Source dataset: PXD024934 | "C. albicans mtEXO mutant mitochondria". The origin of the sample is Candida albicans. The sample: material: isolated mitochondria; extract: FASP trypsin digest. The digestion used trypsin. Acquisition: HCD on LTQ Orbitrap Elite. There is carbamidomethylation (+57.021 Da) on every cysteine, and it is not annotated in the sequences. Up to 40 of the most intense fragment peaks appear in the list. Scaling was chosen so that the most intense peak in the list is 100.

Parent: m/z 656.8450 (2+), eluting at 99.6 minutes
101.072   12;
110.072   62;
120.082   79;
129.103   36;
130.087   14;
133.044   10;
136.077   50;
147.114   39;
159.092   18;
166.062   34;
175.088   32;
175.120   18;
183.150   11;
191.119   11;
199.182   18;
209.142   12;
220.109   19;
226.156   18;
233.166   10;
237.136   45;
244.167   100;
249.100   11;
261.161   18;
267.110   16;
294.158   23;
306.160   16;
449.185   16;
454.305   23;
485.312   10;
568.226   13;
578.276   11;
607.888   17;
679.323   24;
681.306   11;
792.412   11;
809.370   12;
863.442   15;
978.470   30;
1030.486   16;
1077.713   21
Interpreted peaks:
147.11 y1+ +K
244.17 y2+ +P
568.23 b4+
681.31 b5+ +L
809.37 b6+ +Q
129.10 y1-H2O+
130.09 y1-NH3+
226.16 y2-H2O+
101.07 Imm-Q
110.07 Imm-H
120.08 Imm-F
Best hit: (+42.01)-MEHQLQFLPK, 99%
Molecular formula: C60H93N15O16S; Monoisotopic mass: 1311.6645 Da; Precursor error: +8.3 ppm; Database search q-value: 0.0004; Species: Candida albicans; Measured neutral mass: 1311.675 Da; Residues the ladder does not order: M1-Q4, F7-L8